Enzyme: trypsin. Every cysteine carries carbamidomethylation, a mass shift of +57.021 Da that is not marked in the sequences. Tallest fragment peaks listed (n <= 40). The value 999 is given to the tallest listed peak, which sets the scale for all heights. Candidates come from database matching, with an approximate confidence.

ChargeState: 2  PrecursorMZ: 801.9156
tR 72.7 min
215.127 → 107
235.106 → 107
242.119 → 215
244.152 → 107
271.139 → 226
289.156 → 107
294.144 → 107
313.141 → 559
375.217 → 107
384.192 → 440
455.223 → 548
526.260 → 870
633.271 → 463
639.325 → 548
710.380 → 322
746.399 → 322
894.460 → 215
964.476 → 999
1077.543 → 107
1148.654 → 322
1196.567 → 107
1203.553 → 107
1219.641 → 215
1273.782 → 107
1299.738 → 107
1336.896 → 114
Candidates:
1. (+42.01)-AAGAAAALAFLNQESR | 90%
PTMs: acetylation on the N-terminus; Molecular formula: C69H111N21O23; Share of listed intensity explained: 42%; Cleavages seen: 5 of 15; Order not fixed by the main ion series: A1-A5, F10-R16
Ions assigned: 271.139 [int(AGAA)], 455.223 [b6], 526.260 [b7], 710.380 [b9], 964.476 [y8], 1219.641 [y11]